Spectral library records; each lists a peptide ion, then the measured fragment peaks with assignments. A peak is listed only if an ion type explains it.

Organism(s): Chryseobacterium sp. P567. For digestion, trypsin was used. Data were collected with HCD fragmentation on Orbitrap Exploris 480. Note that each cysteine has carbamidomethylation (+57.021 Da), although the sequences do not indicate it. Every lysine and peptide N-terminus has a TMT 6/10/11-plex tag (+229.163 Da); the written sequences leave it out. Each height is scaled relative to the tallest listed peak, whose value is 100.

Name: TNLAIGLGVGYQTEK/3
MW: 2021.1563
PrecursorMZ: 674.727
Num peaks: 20
136.076 50 imm. Y
230.170 67 tag ion
376.276 100 y1
505.319 30 y2
530.349 8 a3
558.345 25 b3
601.387 26 a4
606.366 59 y3
629.381 59 b4
716.420 9 y4-H2O
717.400 13 y4-NH3
734.424 22 y4
742.465 31 b5
799.486 64 b6
897.489 9 y5
912.572 15 b7
954.509 29 y6
969.592 36 b8
1068.662 8 b9
1125.686 12 b10
Estimated confidence: 0.99